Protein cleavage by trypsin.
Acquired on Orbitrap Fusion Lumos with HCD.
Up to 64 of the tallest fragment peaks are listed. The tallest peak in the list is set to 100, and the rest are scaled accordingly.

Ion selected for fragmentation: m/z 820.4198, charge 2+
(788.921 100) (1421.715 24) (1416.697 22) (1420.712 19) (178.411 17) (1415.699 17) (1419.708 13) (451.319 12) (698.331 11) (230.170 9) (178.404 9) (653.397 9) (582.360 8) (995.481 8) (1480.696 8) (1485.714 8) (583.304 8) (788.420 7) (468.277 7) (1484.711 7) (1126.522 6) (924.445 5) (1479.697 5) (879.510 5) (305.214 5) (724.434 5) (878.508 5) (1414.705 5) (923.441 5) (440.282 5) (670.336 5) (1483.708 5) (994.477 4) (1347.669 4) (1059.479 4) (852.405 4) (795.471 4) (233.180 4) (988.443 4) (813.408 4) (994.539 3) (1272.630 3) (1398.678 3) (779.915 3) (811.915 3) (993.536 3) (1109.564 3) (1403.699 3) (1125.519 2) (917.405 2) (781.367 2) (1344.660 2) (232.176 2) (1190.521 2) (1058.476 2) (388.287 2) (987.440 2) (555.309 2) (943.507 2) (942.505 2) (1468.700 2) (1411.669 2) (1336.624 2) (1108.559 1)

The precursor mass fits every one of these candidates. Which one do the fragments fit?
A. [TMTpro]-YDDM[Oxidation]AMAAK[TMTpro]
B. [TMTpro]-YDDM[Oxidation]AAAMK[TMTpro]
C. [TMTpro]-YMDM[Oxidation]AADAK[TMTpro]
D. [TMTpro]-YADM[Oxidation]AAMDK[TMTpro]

B

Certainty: 0.99
Fragment ions:
whole tag	305.214
a1	440.282
y1	451.319
b1	468.277
a2	555.309
y2	582.360
b2	583.304
y3	653.397
a3	670.336
b3	698.331
y4	724.434
b4-CH4SO	781.367
prec-CH4SO++	788.420
y5	795.471
b5-CH4SO	852.405
y6-CH4SO	878.508
y6-CH4SO M+1	879.510
b6-CH4SO	923.441
b6-CH4SO M+1	924.445
y6	942.505
y6 M+1	943.507
b6	987.440
y7-CH4SO	993.536
b7-CH4SO	994.477
y7-CH4SO M+1	994.539
b7	1058.476
y8-CH4SO	1108.559
b8-CH4SO	1125.519